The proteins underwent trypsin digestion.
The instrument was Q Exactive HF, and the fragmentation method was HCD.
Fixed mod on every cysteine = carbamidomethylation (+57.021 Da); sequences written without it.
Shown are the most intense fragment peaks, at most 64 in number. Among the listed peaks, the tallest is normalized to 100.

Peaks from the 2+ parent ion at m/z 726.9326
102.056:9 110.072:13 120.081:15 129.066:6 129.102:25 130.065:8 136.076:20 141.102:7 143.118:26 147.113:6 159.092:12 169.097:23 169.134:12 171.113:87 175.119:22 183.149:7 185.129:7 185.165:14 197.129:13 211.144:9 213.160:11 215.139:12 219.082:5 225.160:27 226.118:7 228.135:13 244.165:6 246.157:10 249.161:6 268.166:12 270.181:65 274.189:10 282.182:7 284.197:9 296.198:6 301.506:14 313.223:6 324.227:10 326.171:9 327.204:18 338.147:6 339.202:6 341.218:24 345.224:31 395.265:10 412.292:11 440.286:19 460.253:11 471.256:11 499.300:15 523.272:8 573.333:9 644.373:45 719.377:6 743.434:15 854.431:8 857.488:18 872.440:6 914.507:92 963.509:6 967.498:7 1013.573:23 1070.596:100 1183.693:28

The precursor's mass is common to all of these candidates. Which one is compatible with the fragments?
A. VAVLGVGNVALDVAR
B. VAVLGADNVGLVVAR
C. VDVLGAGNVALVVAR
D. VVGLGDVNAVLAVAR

A
The counts of b and y ions that match are 13 for A, 9 for B, 3 for C and 3 for D.

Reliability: 99%
Peaks accounted for: y1 = 175.119 | y2 = 246.157 | y3 = 345.224 | y4 = 460.253 | y5 = 573.333 | y6 = 644.373 | y8 = 857.488 | y9 = 914.507 | y10 = 1013.573 | y11 = 1070.596 | b2 = 171.113 | b3 = 270.181 | b5 = 440.286 | a2 = 143.118 | a5 = 412.292 | int(AL) = 185.129 | int(VL-CO) = 185.165 | int(VL) = 213.160 | int(AVL) = 284.197 | int(LGVG) = 327.204 | int(AVLG) = 341.218